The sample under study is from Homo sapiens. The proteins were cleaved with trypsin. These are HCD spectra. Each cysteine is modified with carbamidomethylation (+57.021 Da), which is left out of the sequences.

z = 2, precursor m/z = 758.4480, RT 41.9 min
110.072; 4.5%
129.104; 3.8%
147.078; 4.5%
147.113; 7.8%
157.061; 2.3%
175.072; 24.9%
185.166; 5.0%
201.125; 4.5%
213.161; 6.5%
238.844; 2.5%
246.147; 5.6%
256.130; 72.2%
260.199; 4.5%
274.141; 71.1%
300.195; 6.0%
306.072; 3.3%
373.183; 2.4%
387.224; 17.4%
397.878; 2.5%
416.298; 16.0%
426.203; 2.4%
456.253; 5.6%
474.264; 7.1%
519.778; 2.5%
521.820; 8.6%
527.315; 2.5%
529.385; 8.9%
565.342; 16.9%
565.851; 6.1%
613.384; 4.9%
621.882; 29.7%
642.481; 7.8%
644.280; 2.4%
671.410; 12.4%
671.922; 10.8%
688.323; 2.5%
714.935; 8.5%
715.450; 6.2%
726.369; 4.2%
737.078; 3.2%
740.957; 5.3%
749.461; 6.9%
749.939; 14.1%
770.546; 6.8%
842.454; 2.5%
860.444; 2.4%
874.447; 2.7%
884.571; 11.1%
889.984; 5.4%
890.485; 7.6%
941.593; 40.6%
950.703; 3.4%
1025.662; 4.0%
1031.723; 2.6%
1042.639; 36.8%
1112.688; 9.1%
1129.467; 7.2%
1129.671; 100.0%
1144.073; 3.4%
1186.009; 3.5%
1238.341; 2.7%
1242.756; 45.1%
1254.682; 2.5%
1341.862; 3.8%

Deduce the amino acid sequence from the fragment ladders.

In neutral form, the 2+ precursor at m/z 758.4480 has a mass of 1514.881 Da.

y ions read from the C-terminal end; the starting point is water plus a proton (19.018):
y1 147.113: +128.095 = K
y2 260.199: +113.086 = L/I
y3 416.298: +156.099 = R
y4 529.385: +113.087 = L/I
y ion 884.571: +355.186 = a gap, not read here
y ion 941.593: +57.022 = G
y ion 1042.639: +101.046 = T
y ion 1129.671: +87.032 = S
y ion 1242.756: +113.085 = L/I
Remaining mass between the last y ion and MH+: 273.13 = a gap, perhaps C(+57.02) + L/I

We read the b series from the N-terminus, starting from a proton (1.007):
b2 175.072: +174.065 = a gap consistent with S + S
b3 274.141: +99.069 = V
b4 387.224: +113.083 = L/I

Putting the steps together: {174.065}VLSTG{355.186}LRLK. This is not a full sequence. Mass does not tell L from I, so L stands for either.

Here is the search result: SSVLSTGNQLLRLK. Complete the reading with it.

SS weighs 174.064, for the gap of 174.065.
NQL weighs 355.186, for the gap of 355.186.
Calculated mass 1514.878 Da; observed 1514.881 Da.

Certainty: 99%
Assignments:
129.104 y1-H2O
147.078 a2
147.113 y1
157.061 b2-H2O
175.072 b2
185.166 int(VL-CO)
201.125 int(LS)
213.161 int(VL)
246.147 a3
256.130 b3-H2O
260.199 y2
274.141 b3
300.195 int(SVL)
387.224 b4
416.298 y3
521.820 y9 2+
529.385 y4
565.342 y10 2+
621.882 y11 2+
671.410 y12 2+
714.935 y13 2+
749.939 precursor-NH3 2+
884.571 y7
941.593 y8
1042.639 y9
1129.671 y10
1242.756 y11